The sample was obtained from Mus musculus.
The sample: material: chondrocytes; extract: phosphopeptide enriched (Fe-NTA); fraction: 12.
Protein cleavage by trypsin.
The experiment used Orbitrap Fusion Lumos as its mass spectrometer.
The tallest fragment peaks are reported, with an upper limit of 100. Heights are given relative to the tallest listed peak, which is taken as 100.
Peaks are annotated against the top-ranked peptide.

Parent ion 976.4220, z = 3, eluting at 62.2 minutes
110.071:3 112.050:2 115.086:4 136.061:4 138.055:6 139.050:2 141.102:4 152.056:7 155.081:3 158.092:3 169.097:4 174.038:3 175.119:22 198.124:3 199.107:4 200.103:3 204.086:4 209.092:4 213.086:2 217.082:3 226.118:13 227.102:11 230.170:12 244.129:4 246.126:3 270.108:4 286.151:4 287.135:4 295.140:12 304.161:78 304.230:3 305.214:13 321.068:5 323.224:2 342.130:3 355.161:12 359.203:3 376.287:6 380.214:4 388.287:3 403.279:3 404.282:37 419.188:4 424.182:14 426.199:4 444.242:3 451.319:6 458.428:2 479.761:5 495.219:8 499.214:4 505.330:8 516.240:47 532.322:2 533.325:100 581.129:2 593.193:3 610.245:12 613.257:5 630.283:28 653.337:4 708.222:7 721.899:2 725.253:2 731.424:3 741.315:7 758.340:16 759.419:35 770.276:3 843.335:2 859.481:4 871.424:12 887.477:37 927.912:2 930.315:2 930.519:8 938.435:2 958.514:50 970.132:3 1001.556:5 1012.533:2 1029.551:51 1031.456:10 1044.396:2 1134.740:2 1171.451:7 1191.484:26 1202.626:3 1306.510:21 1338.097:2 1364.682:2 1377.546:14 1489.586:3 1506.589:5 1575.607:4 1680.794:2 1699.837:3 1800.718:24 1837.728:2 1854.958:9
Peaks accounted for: AP-CO internal = 141.102; y1-NH3 = 158.092; AP internal = 169.097; y1 = 175.119; PQ-CO internal = 198.124; EP-CO internal = 199.107; QA internal = 200.103; EP-H2O internal = 209.092; PD internal = 213.086; PQ internal = 226.118; EP internal = 227.102; y2-H2O = 286.151; y2-NH3 = 287.135; y2 = 304.161; intact tag = 305.214; C[+57.0215]C[+57.0215] internal = 321.068; PDE internal = 342.130; PEQ internal = 355.161; a1 = 376.287; b1 = 404.282; y3 = 419.188; PEQA internal = 426.199; y4-NH3 = 499.214; a2 = 505.330; y4 = 516.240; b2 = 533.325; PQS[+79.9663]EA internal = 593.193; y5-NH3 = 613.257; y5 = 630.283; PQS[+79.9663]EAD internal = 708.222; a4 = 731.424; y6-NH3 = 741.315; y6 = 758.340; b4 = 759.419; a5 = 859.481; y7 = 871.424; b5 = 887.477; a6 = 930.519; b6 = 958.514; a7 = 1001.556; b7-NH3 = 1012.533; b7 = 1029.551; y8 = 1031.456; y9 = 1191.484; y10 = 1306.510; y11 = 1377.546; y12 = 1506.589; y13-H3PO4 = 1575.607; y15-H3PO4 = 1800.718
Likeliest peptide: [+304.2071]-VEPEQAAPQS[+79.9663]EADC[+57.0215]C[+57.0215]LQNPDER (prob. 99%)
Modifications: a TMTpro tag on the N-terminus, phosphorylation on S10, carbamidomethylation on C14 and carbamidomethylation on C15
Chemical formula: C109[13C]7H185N32[15N]2O48PS2
Calculated mass: 2926.2435 Da
Share of listed intensity explained: 79%
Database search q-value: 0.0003
Taxon: Mus musculus
Observed mass: 2926.244 Da